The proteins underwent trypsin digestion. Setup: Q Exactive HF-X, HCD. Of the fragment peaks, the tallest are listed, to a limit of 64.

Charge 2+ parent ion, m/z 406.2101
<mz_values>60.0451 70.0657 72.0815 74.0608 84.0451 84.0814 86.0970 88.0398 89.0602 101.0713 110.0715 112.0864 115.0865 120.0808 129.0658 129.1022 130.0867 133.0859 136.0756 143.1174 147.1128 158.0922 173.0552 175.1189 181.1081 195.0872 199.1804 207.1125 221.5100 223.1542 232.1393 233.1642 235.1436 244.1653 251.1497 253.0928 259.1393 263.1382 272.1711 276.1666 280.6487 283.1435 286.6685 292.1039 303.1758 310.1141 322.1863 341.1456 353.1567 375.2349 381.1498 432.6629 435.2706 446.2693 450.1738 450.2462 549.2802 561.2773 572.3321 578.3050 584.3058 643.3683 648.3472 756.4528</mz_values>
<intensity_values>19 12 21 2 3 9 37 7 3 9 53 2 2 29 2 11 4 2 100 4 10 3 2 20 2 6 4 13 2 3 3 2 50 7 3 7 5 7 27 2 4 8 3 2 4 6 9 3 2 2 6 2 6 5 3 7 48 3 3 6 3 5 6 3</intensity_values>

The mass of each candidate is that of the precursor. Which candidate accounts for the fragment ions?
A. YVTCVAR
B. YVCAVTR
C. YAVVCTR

B

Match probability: 99%
Ion assignments:
* 72.0815 = imm. V
* 74.0608 = imm. T
* 112.0864 = imm. R-NH3
* 136.0756 = imm. Y
* 158.0922 = y1-NH3
* 175.1189 = y1
* 235.1436 = a2
* 259.1393 = y2-NH3
* 263.1382 = b2
* 276.1666 = y2
* 375.2349 = y3
* 446.2693 = y4
* 549.2802 = y5
* 648.3472 = y6
Likely also present: HDGASSDGHLAHIFR (4+), giving b2 253.0928, b3 310.1141, y2 322.1863, b4 381.1498, y3 435.2706, y4 572.3321, y5 643.3683, y6 756.4528